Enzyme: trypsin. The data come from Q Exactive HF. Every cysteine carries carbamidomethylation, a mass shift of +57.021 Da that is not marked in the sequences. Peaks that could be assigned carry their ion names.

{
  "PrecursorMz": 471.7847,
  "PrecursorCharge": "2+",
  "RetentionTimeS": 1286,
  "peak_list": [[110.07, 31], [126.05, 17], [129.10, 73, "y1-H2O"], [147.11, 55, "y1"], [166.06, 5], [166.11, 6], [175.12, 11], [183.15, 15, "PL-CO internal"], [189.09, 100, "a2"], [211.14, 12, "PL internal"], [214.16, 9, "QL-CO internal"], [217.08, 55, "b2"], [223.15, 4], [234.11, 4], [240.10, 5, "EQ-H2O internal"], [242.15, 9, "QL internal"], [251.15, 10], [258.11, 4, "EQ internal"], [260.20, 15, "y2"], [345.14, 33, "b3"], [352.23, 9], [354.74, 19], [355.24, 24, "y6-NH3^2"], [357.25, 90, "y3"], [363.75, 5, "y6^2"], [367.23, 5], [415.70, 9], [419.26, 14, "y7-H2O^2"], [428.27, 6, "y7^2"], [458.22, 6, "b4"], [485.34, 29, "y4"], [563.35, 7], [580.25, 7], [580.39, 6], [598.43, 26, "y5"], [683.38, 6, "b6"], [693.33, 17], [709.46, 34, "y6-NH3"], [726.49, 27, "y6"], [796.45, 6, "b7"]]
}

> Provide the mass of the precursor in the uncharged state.
Taking the proton mass 1.00728 off the m/z and then multiplying by 2 gives 941.555 Da.

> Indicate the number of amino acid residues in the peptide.
Residues: 8.

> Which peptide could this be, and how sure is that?
* SEQLKPLK: 0.99